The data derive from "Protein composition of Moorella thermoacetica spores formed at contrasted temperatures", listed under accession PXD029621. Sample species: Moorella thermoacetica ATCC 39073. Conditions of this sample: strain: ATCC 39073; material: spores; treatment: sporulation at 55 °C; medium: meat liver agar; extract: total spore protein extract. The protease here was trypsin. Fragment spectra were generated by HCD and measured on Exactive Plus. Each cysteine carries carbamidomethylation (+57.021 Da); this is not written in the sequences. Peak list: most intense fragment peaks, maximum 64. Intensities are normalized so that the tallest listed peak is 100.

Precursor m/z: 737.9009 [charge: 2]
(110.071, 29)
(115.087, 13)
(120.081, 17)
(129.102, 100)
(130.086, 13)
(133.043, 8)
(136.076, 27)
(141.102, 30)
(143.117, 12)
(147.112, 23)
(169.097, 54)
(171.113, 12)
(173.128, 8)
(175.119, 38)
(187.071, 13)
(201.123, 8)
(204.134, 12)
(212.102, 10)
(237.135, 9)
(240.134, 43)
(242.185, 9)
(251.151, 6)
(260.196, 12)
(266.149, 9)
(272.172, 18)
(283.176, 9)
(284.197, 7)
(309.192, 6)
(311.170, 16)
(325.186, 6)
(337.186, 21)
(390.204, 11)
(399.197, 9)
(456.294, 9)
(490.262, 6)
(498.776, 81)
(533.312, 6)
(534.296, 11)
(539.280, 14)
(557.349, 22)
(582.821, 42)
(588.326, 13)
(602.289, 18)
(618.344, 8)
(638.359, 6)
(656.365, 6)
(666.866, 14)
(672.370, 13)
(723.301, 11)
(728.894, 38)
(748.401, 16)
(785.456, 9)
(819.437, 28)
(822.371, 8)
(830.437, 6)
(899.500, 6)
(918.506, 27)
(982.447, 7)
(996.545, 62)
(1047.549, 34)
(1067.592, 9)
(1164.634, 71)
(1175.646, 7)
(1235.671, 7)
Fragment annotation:
129.102: y1-H2O
130.086: y1-NH3
133.043: Imm-C(cam)
147.112: y1
187.071: b2
242.185: y2-H2O
260.196: y2
533.312: y4
539.280: b5-H2O
588.326: y10++
656.365: b6
728.894: p-H2O++
748.401: y6
819.437: y7
918.506: y8
1047.549: y9
1175.646: y10
Best match: EGLKEVASQCLLK
Reliability: high
Other contenders: none
Formula: C63H111N17O21S | Intensity explained: 30% | Bonds covered: 9 of 12 | Protein: Probable glycine dehydrogenase (decarboxylating) subunit 1 (gcvPA, Q2RH48) | Residues: 344-356 | Taxon: Moorella thermoacetica | Measured neutral mass: 1473.787 Da